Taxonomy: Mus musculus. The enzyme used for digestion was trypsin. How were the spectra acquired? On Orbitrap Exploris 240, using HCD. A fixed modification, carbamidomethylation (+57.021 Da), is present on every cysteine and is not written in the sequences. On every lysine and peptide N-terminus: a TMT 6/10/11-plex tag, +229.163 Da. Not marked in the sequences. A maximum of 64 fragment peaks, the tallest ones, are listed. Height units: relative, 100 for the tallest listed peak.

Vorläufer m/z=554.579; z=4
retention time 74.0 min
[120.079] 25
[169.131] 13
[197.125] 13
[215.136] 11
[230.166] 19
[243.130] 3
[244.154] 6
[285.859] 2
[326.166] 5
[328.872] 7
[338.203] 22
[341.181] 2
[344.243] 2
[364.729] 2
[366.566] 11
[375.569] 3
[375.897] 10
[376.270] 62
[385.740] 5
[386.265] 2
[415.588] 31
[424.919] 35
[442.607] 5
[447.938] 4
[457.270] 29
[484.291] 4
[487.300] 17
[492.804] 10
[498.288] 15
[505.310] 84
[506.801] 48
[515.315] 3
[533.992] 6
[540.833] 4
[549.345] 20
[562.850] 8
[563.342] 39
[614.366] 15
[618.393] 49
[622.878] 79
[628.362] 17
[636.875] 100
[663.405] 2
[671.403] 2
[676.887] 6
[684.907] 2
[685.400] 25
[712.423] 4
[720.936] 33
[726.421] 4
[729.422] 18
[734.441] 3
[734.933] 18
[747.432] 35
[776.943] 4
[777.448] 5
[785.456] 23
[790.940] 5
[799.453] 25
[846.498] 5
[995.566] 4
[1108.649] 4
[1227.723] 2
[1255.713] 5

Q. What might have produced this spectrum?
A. RVERLELFPVELEK
How sure: 99%

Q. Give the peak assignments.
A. 376.27 y(1) +K; 505.31 y(2) +E; 618.39 y(3) +L; 747.43 y(4) +E; 846.50 y(5) +V; 386.27 b(1) +R; 385.74 b(4) 2+ +VER; 506.80 b(6) 2+ +LE; 338.20 b(6) 3+; 563.34 b(7) 2+ +L; 375.90 b(7) 3+; 636.88 b(8) 2+ +F; 424.92 b(8) 3+; 685.40 b(9) 2+ +P; 457.27 b(9) 3+; 734.93 b(10) 2+ +V; 799.45 b(11) 2+ +E; 487.30 y(2)-H2O; 244.15 y(2)-H2O 2+; 729.42 y(4)-H2O; 995.57 b(6)-NH3; 498.29 b(6)-NH3 2+; 1108.65 b(7)-NH3; 1255.71 b(8)-NH3; 628.36 b(8)-NH3 2+; 676.89 b(9)-NH3 2+; 726.42 b(10)-NH3 2+; 790.94 b(11)-NH3 2+; 169.13 PV-CO internal; 197.13 PV internal; 215.14 LE-CO internal; 243.13 LE internal; 326.17 PVE internal; 120.08 imm F; 230.17 tag ion

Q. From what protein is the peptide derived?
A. Neurabin-2 (Ppp1r9b, Q6R891), residues 488 to 501.

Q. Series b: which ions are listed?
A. b1, b4, b6, b7, b8, b9, b10 and b11.

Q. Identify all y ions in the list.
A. y1, y2, y3, y4 and y5.

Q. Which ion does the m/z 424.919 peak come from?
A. m/z 424.919 is assigned as b(8) 3+, that is, the first 8 residues (RVERLELF), charge 3+.